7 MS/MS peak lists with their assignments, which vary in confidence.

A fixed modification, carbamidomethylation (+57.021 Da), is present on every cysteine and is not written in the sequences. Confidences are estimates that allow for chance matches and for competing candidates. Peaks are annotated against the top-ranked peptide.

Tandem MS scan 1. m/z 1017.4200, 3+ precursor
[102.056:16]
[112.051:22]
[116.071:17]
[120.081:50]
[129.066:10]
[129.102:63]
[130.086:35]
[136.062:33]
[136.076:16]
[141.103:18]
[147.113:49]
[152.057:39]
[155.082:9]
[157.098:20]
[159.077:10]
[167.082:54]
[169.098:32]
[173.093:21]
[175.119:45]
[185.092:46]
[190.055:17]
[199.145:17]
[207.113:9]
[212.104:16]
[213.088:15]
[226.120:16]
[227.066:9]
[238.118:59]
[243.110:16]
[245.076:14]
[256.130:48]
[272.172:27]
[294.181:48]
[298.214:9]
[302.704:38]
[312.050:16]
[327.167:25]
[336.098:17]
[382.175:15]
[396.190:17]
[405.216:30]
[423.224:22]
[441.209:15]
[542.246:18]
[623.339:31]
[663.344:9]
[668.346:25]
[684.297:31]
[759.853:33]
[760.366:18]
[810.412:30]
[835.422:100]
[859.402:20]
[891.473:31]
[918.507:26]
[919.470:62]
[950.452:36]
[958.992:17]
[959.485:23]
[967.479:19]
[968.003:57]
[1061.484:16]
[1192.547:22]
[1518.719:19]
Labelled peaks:
m/z 147.113: y_1 +K
m/z 294.181: y_2 +F
m/z 423.224: y_3 +E
m/z 623.339: y_5 +SI
m/z 835.422: y_7 +PD
m/z 950.452: y_8 +D
m/z 1192.547: y_10 +NQ
m/z 1518.719: y_14
m/z 759.853: y_14²⁺
m/z 245.076: b_2 +ED
m/z 129.102: y_1-H2O
m/z 130.086: y_1-NH3
m/z 405.216: y_3-H2O
m/z 1061.484: y_9-NH3
m/z 227.066: b_2-H2O
m/z 102.056: a_1
m/z 238.118: internal PSA-H2O
m/z 256.130: internal PSA
m/z 327.167: internal PSAA
m/z 336.098: internal AS[Phospho]P
m/z 441.209: internal PSAAN
m/z 542.246: internal PDSIE
m/z 120.081: Imm-F
Leading candidate: EDSATTS[Phospho]PGSAS[Phospho]PALPSAANQDPDSIEFK [very weak, 25%]; else EDSAT[Phospho]TSPGSAS[Phospho]PALPSAANQDPDSIEFK [very weak, 10%]; else EDS[Phospho]ATTSPGSAS[Phospho]PALPSAANQDPDSIEFK [very weak, 10%]; else EDS[Phospho]ATTS[Phospho]PGSASPALPSAANQDPDSIEFK [very weak, 10%]
Same sequence; the site is what is uncertain.

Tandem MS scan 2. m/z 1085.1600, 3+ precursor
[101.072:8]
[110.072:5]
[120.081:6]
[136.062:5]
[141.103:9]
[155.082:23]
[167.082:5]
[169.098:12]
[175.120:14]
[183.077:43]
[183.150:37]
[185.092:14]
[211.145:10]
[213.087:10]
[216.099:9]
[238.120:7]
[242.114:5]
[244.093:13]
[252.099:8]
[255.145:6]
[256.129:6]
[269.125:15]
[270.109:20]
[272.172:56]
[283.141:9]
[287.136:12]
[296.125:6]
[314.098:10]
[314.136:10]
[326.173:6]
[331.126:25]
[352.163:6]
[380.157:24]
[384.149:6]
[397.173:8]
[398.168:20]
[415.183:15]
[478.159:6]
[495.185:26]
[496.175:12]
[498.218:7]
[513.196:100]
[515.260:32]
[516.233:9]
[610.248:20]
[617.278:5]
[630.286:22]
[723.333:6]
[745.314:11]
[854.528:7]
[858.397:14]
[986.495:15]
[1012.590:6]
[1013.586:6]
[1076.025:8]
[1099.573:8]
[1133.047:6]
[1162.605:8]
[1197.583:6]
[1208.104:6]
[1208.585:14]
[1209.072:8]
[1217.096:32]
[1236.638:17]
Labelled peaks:
m/z 175.120: y_1 +R
m/z 272.172: y_2 +P
m/z 515.260: y_4 +NE
m/z 630.286: y_5 +D
m/z 745.314: y_6 +D
m/z 858.397: y_7 +L
m/z 986.495: y_8 +K
m/z 1099.573: y_9 +L
m/z 1236.638: y_10 +H
m/z 1076.025: y_19²⁺
m/z 1133.047: y_20²⁺ +N
m/z 1217.096: y_22²⁺ +PA
m/z 255.145: y_2-NH3
m/z 1208.585: y_22-NH3²⁺
m/z 183.077: b_2-H3PO4
m/z 270.109: b_3-H3PO4
m/z 398.168: b_4-H3PO4
m/z 513.196: b_5-H3PO4
m/z 610.248: b_6-H3PO4
m/z 723.333: b_7-H3PO4
m/z 141.103: internal PA-CO
m/z 169.098: internal PA
m/z 183.150: internal PI-CO
m/z 185.092: internal DP-CO
m/z 211.145: internal PI
m/z 213.087: internal DP
m/z 216.099: internal SQ
m/z 244.093: internal QD
m/z 269.125: internal ASQ-H2O
m/z 283.141: internal PAN
m/z 287.136: internal ASQ
m/z 326.173: internal DPI
m/z 331.126: internal SQD
m/z 101.072: Imm-Q
m/z 110.072: Imm-H
Leading candidate: [Acetyl]-S[Phospho]ASQDPIPANGGSIEENLDHLKLDDNEPR [moderate, 70%]; else [Acetyl]-SAS[Phospho]QDPIPANGGSIEENLDHLKLDDNEPR [very weak, 25%]
Same sequence; the site is what is uncertain.

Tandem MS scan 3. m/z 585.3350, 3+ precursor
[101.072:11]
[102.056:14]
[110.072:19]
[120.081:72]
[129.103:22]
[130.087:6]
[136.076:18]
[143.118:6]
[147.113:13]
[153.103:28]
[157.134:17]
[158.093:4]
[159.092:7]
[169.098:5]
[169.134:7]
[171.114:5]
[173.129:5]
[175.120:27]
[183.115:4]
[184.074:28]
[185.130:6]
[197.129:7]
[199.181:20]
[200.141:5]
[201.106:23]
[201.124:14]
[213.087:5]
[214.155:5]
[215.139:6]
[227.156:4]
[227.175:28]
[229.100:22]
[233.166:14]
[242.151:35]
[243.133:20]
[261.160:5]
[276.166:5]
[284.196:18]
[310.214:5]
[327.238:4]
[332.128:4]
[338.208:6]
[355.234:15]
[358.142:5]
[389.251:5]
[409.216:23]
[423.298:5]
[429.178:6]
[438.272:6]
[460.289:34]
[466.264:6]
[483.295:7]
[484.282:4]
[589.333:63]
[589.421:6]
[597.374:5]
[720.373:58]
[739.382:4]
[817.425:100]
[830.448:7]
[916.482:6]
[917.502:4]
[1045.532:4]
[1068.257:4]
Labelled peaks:
m/z 175.120: y_1 +R
m/z 276.166: y_2 +T
m/z 389.251: y_3 +L
m/z 460.289: y_4 +A
m/z 589.333: y_5 +E
m/z 720.373: y_6 +M
m/z 817.425: y_7 +P
m/z 409.216: y_7²⁺
m/z 916.482: y_8 +V
m/z 1045.532: y_9 +E
m/z 242.151: b_3 +GAI
m/z 483.295: b_5 +QL
m/z 158.093: y_1-NH3
m/z 466.264: b_5-NH3
m/z 101.072: a_2
m/z 214.155: a_3
m/z 157.134: internal AI-CO
m/z 169.134: internal VP-CO
m/z 185.130: internal AI
m/z 197.129: internal VP
m/z 199.181: internal LL-CO
m/z 201.106: internal PM-CO
m/z 215.139: internal LT
m/z 227.175: internal LL
m/z 229.100: internal PM
m/z 243.133: internal LE
m/z 332.128: internal MEA
m/z 355.234: internal IQL
m/z 358.142: internal PME
m/z 429.178: internal PMEA
m/z 102.056: Imm-E
Leading candidate: GAIQLLLEVPMEALTR [very strong, 99%]

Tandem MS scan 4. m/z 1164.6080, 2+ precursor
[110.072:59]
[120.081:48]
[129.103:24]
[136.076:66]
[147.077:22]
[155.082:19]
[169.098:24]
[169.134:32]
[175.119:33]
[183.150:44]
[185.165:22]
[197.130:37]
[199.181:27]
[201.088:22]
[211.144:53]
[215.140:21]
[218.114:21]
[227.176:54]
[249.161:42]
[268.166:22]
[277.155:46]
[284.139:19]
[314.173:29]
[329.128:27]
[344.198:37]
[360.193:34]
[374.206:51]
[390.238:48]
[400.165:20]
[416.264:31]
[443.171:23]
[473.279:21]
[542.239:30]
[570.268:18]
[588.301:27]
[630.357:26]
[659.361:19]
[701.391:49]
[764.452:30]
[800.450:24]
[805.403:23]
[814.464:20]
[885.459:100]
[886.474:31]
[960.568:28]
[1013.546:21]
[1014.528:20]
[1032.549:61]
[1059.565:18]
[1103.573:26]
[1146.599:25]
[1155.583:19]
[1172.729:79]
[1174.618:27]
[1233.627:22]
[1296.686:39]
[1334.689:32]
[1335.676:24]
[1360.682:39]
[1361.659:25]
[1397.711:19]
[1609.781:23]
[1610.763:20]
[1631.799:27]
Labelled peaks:
m/z 175.119: y_1 +R
m/z 416.264: y_4 +GAL
m/z 1032.549: y_10
m/z 1103.573: y_11 +A
m/z 1174.618: y_12 +A
m/z 1360.682: y_14 +GE
m/z 201.088: b_2 +EA
m/z 314.173: b_3 +L
m/z 1296.686: b_14
m/z 1014.528: y_10-H2O
m/z 885.459: y_19-H2O²⁺
m/z 136.076: Imm-Y
Leading candidate: EALLNGVSALGEAAPAGYVEGALR [strong, 90%]

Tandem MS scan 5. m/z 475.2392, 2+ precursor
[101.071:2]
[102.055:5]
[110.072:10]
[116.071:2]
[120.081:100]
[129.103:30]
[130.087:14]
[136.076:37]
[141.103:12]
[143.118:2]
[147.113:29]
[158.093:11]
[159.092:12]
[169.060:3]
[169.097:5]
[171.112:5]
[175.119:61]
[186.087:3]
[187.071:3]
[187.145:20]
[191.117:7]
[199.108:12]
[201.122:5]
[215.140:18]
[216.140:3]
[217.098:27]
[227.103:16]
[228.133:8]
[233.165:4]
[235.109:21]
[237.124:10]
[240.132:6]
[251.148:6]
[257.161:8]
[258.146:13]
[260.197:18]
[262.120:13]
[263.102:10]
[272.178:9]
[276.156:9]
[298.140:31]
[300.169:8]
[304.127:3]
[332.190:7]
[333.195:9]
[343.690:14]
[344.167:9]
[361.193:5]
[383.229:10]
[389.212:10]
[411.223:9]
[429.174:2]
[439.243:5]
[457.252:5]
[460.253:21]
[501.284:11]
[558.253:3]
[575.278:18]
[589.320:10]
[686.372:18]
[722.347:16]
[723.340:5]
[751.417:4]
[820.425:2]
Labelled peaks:
m/z 147.113: y_1 +K
m/z 332.190: y_3 +GQ
m/z 389.212: y_4 +G
m/z 460.253: y_5 +A
m/z 575.278: y_6 +D
m/z 722.347: y_7 +F
m/z 228.133: b_3 +GGL
m/z 129.103: y_1-H2O
m/z 130.087: y_1-NH3
m/z 257.161: y_2-H2O
m/z 258.146: y_2-NH3
m/z 558.253: y_6-NH3
m/z 186.087: internal AGG
m/z 101.071: Imm-Q
m/z 120.081: Imm-F
Leading candidate: GGLFDAGGQK [very strong, 99%]

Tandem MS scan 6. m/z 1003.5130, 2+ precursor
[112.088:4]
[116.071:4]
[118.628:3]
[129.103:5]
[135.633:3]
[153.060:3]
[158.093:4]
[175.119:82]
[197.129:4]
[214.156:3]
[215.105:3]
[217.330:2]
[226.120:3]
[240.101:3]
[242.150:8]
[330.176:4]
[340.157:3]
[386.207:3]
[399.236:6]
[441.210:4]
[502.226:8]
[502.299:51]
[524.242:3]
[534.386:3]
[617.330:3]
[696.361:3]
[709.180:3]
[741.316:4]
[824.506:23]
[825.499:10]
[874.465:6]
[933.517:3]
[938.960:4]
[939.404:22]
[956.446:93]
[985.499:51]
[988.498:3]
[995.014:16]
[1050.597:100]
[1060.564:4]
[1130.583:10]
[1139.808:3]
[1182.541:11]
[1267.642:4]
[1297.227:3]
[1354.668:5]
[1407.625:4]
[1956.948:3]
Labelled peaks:
m/z 175.119: y_1 +R
m/z 824.506: y_7
m/z 1050.597: y_9 +PE
m/z 399.236: b_3 +RLE
m/z 956.446: b_8
m/z 1182.541: b_10 +PE
m/z 158.093: y_1-NH3
m/z 995.014: precursor-NH3²⁺
m/z 226.120: internal PQ
m/z 112.088: Imm-R-NH3
Leading candidate: RLEAQENDPEPQPTLIR [strong, 90%]

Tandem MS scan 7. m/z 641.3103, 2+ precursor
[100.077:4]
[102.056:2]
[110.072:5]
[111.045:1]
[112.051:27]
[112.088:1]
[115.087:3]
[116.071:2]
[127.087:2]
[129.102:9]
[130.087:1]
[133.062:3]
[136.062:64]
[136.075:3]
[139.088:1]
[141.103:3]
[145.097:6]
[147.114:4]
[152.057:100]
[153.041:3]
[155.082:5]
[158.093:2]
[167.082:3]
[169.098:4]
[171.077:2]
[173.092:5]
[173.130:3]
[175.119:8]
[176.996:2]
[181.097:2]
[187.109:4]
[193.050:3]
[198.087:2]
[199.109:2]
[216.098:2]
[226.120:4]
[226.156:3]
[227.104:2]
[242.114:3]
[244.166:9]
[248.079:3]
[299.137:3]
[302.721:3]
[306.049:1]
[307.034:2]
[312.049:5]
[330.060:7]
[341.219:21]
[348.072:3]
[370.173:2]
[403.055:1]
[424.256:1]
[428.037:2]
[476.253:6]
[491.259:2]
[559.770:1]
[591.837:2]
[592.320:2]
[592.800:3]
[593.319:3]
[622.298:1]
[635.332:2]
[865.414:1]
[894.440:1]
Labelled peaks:
m/z 147.114: y_1 +K
m/z 244.166: y_2 +P
m/z 341.219: y_3 +P
m/z 894.440: y_8
m/z 173.092: b_2 +AT
m/z 129.102: y_1-H2O
m/z 130.087: y_1-NH3
m/z 226.156: y_2-H2O
m/z 424.256: y_4-H3PO4
m/z 155.082: b_2-H2O
m/z 242.114: b_3-H2O
m/z 299.137: b_4-H2O
m/z 370.173: b_5-H2O
m/z 145.097: a_2
m/z 592.320: precursor-H3PO4²⁺
Leading candidate: ATSGATAIST[Phospho]PPK [moderate, 70%]; else ATSGATAIS[Phospho]TPPK [very weak, 15%]; else ATSGAT[Phospho]AISTPPK [very weak, 15%]
Same sequence; the site is what is uncertain.

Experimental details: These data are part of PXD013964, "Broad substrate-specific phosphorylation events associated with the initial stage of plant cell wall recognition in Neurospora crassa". In terms of species, the sample is from Neurospora crassa. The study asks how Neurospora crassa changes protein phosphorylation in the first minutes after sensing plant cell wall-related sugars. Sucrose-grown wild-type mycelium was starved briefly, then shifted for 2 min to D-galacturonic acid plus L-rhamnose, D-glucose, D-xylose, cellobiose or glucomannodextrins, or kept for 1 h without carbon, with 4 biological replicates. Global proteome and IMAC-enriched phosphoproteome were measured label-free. Protease for the digest: trypsin. MS instrument: Q Exactive.